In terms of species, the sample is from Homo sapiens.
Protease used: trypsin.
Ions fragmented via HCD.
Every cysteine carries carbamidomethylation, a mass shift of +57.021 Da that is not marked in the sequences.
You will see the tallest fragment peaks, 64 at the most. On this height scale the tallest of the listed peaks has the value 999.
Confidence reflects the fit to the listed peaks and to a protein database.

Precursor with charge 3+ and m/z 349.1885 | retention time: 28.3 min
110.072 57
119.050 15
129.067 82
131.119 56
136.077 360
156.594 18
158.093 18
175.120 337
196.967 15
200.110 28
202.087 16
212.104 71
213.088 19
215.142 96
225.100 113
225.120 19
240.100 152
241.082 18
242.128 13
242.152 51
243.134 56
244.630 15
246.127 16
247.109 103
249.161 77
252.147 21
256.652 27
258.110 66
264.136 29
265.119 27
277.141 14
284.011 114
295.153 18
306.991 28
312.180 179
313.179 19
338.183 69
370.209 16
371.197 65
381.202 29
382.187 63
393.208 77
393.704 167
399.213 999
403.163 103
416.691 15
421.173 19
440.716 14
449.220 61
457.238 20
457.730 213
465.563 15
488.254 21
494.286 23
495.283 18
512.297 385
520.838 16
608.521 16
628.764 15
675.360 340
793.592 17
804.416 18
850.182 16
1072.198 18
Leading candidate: IQQ(deam)YISHR (0.65) or IQ(deam)QYISHR (0.35)
Too few site-determining ions to place the modification firmly.
Source protein: Endoribonuclease LACTB2 (LACTB2, Q53H82); Precursor neutral mass: 1044.544 Da
Peak assignments for the leading candidate: 175.120 -> y1, 312.180 -> y2, 156.594 -> y2²⁺, 399.213 -> y3, 200.110 -> y3²⁺, 512.297 -> y4, 256.652 -> y4²⁺, 675.360 -> y5, 338.183 -> y5²⁺, 242.152 -> b2, 371.197 -> b3, 158.093 -> y1-NH3, 295.153 -> y2-NH3, 381.202 -> y3-H2O, 382.187 -> y3-NH3, 494.286 -> y4-H2O, 393.704 -> y6-H2O²⁺, 457.730 -> y7-H2O²⁺, 225.100 -> int(SH), 258.110 -> int(QQ(deam)), 421.173 -> int(QQ(deam)Y), 110.072 -> Imm-H, 136.077 -> Imm-Y